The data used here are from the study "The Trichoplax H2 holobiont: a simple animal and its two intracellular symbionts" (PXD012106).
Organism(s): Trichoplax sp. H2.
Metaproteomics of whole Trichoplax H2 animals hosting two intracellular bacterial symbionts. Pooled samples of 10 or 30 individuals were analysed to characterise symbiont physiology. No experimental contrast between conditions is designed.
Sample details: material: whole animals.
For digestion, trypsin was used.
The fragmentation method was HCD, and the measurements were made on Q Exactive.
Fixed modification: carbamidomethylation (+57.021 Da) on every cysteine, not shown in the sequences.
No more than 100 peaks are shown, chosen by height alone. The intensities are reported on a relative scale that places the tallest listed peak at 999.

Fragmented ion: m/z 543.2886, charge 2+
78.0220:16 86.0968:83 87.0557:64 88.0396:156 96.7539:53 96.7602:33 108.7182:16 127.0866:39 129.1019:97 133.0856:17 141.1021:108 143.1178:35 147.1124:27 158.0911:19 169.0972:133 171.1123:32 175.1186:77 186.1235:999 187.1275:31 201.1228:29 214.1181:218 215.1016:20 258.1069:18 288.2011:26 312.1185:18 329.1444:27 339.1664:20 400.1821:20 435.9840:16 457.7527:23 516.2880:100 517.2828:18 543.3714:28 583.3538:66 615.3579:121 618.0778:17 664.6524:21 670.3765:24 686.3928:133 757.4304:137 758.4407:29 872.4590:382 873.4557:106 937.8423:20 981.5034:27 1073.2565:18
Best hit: NVDAAVNNLR
Posterior probability: 0.99
Modifications: none; Molecular formula: C44H76N16O16; Calculated monoisotopic mass: 1084.5625 Da; Mass error: +0.1 ppm; Explained intensity: 77%; Protein: Dehydrogenase/reductase SDR family member 4 (TRIADDRAFT_37528, B3RV42); Position in protein: 44-53; Observed mass: 1084.563 Da; Residues whose order the peaks leave open: N1-V2
Peak annotations: immonium L/I 86.10; a1+ 87.06; immonium D 88.04; internal-AV-CO 143.12; y1-NH3+ 158.09; internal-AV 171.11; y1+ 175.12; a2+ 186.12; a2+ isotope 187.13; b2+ 214.12; internal-VD 215.10; internal-DAA 258.11; y2+ 288.20; b3-NH3+ 312.12; b3+ 329.14; b4+ 400.18; y4+ 516.29; y5+ 615.36; y6+ 686.39; y7+ 757.43; y7+ isotope 758.44; y8+ 872.46; y8+ isotope 873.46